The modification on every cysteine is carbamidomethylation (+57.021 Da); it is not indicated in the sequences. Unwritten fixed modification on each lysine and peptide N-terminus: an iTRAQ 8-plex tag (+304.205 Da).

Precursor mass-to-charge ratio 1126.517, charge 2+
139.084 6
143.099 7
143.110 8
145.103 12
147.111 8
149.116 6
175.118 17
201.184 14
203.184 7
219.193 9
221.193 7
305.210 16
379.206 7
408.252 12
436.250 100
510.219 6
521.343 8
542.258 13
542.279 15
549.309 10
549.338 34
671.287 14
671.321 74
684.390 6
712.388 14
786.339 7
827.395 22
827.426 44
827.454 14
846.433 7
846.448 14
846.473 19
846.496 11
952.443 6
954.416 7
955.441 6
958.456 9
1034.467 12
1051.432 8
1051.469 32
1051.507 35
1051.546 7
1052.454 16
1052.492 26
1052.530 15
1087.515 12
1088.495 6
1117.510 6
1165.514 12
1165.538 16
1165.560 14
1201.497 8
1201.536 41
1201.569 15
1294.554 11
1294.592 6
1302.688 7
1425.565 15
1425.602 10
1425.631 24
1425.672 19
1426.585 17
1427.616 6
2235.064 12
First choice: MLYDMENPPADEYFGR, probability 0.99
Mods: only the fixed ones | Intensity explained: 49% | Bond coverage: 13 of 15 | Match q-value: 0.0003 | Source protein: LIM zinc-binding domain-containing protein (LPP, A0ABI8AAJ6) | Organism: Felis catus | Precursor neutral mass: 2251.019 Da
Marked peaks: 175.118 y1 | 379.206 y3 | 542.279 y4 | 671.321 y5 | 786.339 y6 | 954.416 y8 | 1051.469 y9 | 1165.538 y10 | 1294.554 y11 | 1425.602 y12 | 436.250 b1 | 549.338 b2 | 712.388 b3 | 827.426 b4 | 958.456 b5 | 1087.515 b6 | 1201.569 b7 | 1034.467 y9-NH3 | 408.252 a1 | 521.343 a2 | 684.390 a3 | 1117.510 p-H2O²⁺ | 510.219 int PPADE | 305.210 cleaved tag

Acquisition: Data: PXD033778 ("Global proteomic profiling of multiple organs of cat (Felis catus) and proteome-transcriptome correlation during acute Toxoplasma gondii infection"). Sample organism: Felis catus. Sample details: time: 7 days post-infection. Cleaved with trypsin. Acquisition was done on TripleTOF 5600.